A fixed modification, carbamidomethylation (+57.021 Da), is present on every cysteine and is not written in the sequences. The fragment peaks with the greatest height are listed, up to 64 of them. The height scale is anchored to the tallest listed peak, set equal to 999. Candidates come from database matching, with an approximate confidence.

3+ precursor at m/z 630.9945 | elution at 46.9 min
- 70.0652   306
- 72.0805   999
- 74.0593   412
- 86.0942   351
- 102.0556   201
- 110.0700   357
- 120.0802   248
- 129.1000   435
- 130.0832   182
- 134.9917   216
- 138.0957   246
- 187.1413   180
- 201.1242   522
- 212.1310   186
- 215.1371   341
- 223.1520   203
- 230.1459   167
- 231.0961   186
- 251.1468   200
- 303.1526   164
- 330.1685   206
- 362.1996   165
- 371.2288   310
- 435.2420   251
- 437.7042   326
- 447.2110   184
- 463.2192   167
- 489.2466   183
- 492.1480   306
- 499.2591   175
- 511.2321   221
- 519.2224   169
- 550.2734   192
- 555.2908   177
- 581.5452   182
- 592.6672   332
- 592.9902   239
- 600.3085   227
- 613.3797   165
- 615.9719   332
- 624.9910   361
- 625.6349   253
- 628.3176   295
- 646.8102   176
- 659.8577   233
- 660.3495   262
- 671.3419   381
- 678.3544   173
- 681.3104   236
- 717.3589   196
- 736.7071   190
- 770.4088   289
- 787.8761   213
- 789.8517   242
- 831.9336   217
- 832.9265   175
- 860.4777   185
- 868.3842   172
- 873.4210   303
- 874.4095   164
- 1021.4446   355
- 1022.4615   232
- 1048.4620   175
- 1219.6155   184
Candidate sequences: {"DLTKDENSKFENPILK": "90%"}
Mods: none | Calculated monoisotopic mass: 1889.9735 Da | Mass error: -6.2 ppm | Explained intensity: 25% | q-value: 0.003 | Measured neutral mass: 1889.962 Da | Residues whose order the peaks leave open: D1-L2, E6-K9, F10-P13
Fragment assignments: 70.07 (Imm-P) | 74.06 (y1 2+) | 86.09 (Imm-L/I) | 120.08 (Imm-F) | 129.10 (y1-H2O) | 130.08 (y1-NH3) | 187.14 (y3 2+) | 201.12 (a2) | 330.17 (b3) | 624.99 (precursor-H2O 3+) | 659.86 (y11 2+) | 717.36 (y12 2+) | 831.93 (y14 2+) | 860.48 (y7)
Likely co-fragmented peptide: HIETFYTEVVATHGSAK (3+), giving 251.15 (b2) | 362.20 (y4) | 499.26 (y5) | 600.31 (y6) | 671.34 (y7) | 770.41 (y8)

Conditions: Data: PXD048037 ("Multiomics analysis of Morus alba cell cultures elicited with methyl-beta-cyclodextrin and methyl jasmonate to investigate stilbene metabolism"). The sample is from Morus alba. The sample: material: suspension culture cells; extract: total protein, phenol extraction, tryptic digest. Protein digestion was performed with trypsin. The peptide ions were fragmented by CID; the mass spectrometer was 6550 iFunnel Q-TOF LC/MS.